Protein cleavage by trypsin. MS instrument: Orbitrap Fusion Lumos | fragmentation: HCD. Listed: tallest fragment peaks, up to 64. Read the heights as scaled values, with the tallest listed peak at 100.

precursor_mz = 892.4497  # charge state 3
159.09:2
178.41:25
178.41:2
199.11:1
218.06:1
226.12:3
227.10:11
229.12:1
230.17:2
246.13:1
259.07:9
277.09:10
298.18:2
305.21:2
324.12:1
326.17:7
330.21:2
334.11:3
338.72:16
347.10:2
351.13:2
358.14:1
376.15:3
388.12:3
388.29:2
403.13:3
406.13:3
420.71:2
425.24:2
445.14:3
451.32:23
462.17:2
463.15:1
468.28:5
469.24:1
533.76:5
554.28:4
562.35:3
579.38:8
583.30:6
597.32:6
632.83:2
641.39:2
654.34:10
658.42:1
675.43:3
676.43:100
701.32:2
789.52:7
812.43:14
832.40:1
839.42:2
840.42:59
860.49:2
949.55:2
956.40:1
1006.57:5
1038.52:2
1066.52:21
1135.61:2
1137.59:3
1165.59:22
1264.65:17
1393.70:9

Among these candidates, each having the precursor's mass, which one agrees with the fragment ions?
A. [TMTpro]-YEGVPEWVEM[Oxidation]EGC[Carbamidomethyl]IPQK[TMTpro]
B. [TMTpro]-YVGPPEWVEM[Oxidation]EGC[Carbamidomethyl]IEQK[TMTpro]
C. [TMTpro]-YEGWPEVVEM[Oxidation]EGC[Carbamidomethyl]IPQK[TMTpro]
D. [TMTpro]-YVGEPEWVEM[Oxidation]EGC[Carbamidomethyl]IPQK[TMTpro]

C. The b and y ions that match come to 14 for A, 3 for B, 16 for C and 12 for D.

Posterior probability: 99%
Peaks accounted for:
159.09 W immonium
199.11 internal PE-28
218.06 internal GC[Carbamidomethyl]
226.12 internal PQ
227.10 internal PE
229.12 internal EV
259.07 internal EM[Oxidation]-18
277.09 internal EM[Oxidation]
305.21 cleaved tag
326.17 internal PEV
330.21 y3-17^2
334.11 internal M[Oxidation]EG
338.72 y3^2
347.10 internal EGC[Carbamidomethyl]
358.14 internal VEM[Oxidation]-18
376.15 internal VEM[Oxidation]
388.12 internal EM[Oxidation]E-18
406.13 internal EM[Oxidation]E
425.24 internal PEVV
451.32 y1
463.15 internal EM[Oxidation]EG
468.28 b1
554.28 internal PEVVE
562.35 y2-17
579.38 y2
597.32 b2
654.34 b3
658.42 y3-18
676.43 y3
701.32 internal PEVVEM[Oxidation]
789.52 y4
812.43 a4
840.42 b4
949.55 y5
1006.57 y6
1038.52 a6
1066.52 b6
1135.61 y7
1137.59 a7
1165.59 b7
1264.65 b8
1393.70 b9